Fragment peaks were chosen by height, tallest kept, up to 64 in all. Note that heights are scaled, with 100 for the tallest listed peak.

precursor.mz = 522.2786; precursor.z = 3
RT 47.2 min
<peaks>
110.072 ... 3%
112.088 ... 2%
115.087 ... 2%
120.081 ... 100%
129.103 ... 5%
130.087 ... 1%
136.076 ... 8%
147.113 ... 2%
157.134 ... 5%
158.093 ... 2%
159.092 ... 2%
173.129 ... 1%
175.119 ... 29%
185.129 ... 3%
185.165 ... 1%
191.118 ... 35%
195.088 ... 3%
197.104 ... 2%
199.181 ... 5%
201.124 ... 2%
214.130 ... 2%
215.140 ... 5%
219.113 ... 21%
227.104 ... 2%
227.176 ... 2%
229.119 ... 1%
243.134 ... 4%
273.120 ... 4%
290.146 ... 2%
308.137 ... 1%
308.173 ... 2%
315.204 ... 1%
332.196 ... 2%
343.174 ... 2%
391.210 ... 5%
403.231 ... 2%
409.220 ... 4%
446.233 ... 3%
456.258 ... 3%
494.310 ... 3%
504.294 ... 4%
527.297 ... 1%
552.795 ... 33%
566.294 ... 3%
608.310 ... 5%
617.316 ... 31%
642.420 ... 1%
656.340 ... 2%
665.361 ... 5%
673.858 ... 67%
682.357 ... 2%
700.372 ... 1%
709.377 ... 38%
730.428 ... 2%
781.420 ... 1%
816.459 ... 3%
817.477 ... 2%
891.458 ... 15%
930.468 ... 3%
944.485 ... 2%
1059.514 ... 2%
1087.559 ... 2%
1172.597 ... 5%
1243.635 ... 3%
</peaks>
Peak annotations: y1 (175.119); y2 (290.146); y3 (403.231); y4 (566.294); y5 (665.361); y7 (891.458); y7 2+ (446.233); y9 2+ (552.795); y10 2+ (617.316); y11 2+ (673.858); y12 2+ (709.377); b2 (219.113); b3 (332.196); y1-NH3 (158.093); y2-NH3 (273.120); y9-NH3 (1087.559); y10-H2O 2+ (608.310); y12-H2O 2+ (700.372); a2 (191.118); int(AL-CO) (157.134); int(AL) (185.129); int(EV-CO) (201.124); int(GR) (214.130); int(LE-CO) (215.140); int(PE) (227.104); int(EV) (229.119); int(LE) (243.134); int(EGR) (343.174); int(LEGR) (456.258); imm(R-NH3) (112.088); imm(F) (120.081); imm(Y) (136.076)
Peptide: FALEGRPEVYIN[+0.9840]R
Confidence: high
Alternative assignments: -
Chemical formula: C71H109N19O21; Theoretical neutral mass: 1563.8045 Da; Share of listed intensity explained: 85%; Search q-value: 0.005; Order not shown by the fragments: G5-R6, P7-E8

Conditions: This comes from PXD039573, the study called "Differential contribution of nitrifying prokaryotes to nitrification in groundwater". The sample: material: groundwater filter biomass (0.2 µm); setting: karstic carbonate rock aquifer groundwater; extract: phenol-chloroform protein extract, in-gel tryptic digest. The protein sample was treated with trypsin for digestion. Note that the data were acquired on Q Exactive HF with HCD fragmentation.